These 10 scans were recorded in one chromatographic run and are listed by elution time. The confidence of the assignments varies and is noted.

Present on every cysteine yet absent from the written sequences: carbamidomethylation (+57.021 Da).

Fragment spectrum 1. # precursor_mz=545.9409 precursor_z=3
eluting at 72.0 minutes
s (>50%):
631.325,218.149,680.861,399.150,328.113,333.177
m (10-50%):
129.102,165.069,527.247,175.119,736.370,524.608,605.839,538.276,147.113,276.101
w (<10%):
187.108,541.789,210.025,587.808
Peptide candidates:
1) M(+15.99)QVSVENTSALERR (confidence 90%)
Peak assignments: y1 (175.12), y9 2+ (538.28), y10 2+ (587.81), y11 2+ (631.33), y12 2+ (680.86), b2 (276.10), y13-NH3 2+ (736.37), prec-CH4SO 3+ (524.61)

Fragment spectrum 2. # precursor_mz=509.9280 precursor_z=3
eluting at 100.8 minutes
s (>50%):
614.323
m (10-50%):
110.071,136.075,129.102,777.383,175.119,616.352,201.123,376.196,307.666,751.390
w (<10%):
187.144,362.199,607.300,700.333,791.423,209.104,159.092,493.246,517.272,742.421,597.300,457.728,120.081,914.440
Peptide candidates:
1) KWLDAHYPNVER (confidence 99%)
Peak assignments: y1 (175.12), y4 (517.27), y6 (777.38), y8 2+ (493.25), y10 2+ (607.30), y11 2+ (700.33), b5 (614.32), b5 2+ (307.67), b6 (751.39), b6 2+ (376.20), b7 (914.44), b7 2+ (457.73), b5-NH3 (597.30), int AH (209.10), imm H (110.07), imm Y (136.08), imm W (159.09)

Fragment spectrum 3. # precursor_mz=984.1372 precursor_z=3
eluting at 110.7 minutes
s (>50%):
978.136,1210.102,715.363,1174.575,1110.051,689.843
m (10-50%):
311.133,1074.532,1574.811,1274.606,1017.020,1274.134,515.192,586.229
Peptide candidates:
1) QGSMQAEADEANLYQAENRGELKGNVK (confidence 60%)
Peak assignments: y18 2+ (1017.02), y19 2+ (1074.53), y20 2+ (1110.05), y21 2+ (1174.58), y22 2+ (1210.10), y23 2+ (1274.13), b5-NH3 (515.19), b6-NH3 (586.23), prec-H2O 3+ (978.14)

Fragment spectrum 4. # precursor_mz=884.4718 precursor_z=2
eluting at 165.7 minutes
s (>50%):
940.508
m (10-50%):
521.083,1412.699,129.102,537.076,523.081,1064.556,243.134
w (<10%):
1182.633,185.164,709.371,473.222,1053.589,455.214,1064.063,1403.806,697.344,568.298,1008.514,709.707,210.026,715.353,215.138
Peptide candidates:
1) LEETIEIPPLADTAQK (confidence 90%)
Peak assignments: y9 (940.51), y10 (1053.59), y11 (1182.63), b2 (243.13), b4 (473.22), b6 (715.35), y1-H2O (129.10), b4-H2O (455.21), b5-H2O (568.30), b6-H2O (697.34), a2 (215.14)

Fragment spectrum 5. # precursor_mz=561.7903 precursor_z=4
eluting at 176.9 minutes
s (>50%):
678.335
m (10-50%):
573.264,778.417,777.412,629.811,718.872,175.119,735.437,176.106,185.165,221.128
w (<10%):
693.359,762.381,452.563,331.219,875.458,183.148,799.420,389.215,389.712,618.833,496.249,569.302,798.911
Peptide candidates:
1) VSAGSVFGALPLNVGDQADDRR (confidence 90%)
Peak assignments: y1 (175.12), y2 (331.22), y10 2+ (573.26), y11 2+ (629.81), y12 2+ (678.34), y12 3+ (452.56), y15 2+ (798.91), int FGAL (389.22)

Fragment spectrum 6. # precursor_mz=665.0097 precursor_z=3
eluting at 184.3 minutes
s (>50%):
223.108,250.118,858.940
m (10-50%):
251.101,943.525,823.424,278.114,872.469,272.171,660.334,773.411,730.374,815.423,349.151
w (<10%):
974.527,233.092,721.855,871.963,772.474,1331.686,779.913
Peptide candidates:
1) SYLDMLNNVAVLGHGHPR (confidence 90%)
Peak assignments: y2 (272.17), y6 (660.33), y7 (773.41), y8 (872.47), y9 (943.53), y15 2+ (815.42), y16 2+ (871.96), b2 (251.10), b2-H2O (233.09), a2 (223.11)

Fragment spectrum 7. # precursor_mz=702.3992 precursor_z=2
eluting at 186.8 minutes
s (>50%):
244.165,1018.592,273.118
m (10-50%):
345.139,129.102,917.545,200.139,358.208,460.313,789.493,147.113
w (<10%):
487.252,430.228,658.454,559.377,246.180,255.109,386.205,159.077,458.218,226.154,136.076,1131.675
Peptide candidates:
1) ASNITQMVVTIVK (confidence 99%)
Peak assignments: y1 (147.11), y2 (246.18), y4 (460.31), y5 (559.38), y6 (658.45), y7 (789.49), y8 (917.55), y9 (1018.59), y10 (1131.68), b2 (159.08), b3 (273.12), b4 (386.21), b5 (487.25), y1-H2O (129.10), b3-H2O (255.11), a4 (358.21)

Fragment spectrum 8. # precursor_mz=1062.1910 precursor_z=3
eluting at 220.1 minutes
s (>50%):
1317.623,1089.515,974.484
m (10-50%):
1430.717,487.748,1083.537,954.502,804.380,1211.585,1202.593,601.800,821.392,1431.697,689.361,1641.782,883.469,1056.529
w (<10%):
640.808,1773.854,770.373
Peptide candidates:
1) GVVNREDLAEQSIDDLLDIDGIDEERAGK (confidence 99%)
Peak assignments: y6 (689.36), y7 (804.38), y9 (974.48), y9 2+ (487.75), y10 (1089.52), y11 (1202.59), y11 2+ (601.80), y12 (1317.62), y13 (1430.72), y16 (1773.85), b7 (770.37), b8 (883.47), b9 (954.50), b10 (1083.54), b11 (1211.59), b15 (1641.78), b15 2+ (821.39), b12-H2O 2+ (640.81), prec-NH3 3+ (1056.53)

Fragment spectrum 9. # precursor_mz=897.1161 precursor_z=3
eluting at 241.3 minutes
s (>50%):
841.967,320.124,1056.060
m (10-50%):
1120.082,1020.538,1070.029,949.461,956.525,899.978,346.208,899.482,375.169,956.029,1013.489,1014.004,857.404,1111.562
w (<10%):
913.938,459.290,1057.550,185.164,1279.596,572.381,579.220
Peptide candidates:
1) FGDMQAELDPQRLEQEMVLLAQK (confidence 90%)
Peak assignments: y3 (346.21), y4 (459.29), y5 (572.38), y14 2+ (841.97), y15 2+ (899.48), y16 2+ (956.03), y17 2+ (1020.54), y18 2+ (1056.06), y19 2+ (1120.08), b3 (320.12), b5 (579.22), y19-NH3 2+ (1111.56), y15 2+ M+1 (899.98), y16 2+ M+1 (956.53)

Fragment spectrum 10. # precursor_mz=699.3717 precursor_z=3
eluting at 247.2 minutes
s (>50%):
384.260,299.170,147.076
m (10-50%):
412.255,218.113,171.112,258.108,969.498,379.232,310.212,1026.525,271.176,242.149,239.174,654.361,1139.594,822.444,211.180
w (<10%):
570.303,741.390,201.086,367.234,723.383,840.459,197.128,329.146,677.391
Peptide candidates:
1) GLAGIPPAIFGASVEGLQEAAQ (confidence 90%)
Peak assignments: y1 (147.08), y2 (218.11), b2 (171.11), b3 (242.15), b4 (299.17), b5 (412.26), b8 (677.39), y2-NH3 (201.09), a4 (271.18), a5 (384.26), int QE (258.11), int QEA (329.15), int IPPA (379.23)

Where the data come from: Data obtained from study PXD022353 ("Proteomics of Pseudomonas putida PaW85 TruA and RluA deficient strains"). Material from Pseudomonas putida KT2440 was analysed. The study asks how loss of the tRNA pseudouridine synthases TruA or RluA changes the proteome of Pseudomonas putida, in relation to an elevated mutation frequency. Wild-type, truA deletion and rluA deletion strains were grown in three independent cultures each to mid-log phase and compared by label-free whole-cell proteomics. Recorded for this sample: strain: PaW85 (KT2440 isogenic); material: whole cells; genotype: wild type; medium: M9 glucose + casamino acids; time: mid-log phase. Protein cleavage by trypsin. Acquisition instrument: LTQ Orbitrap XL.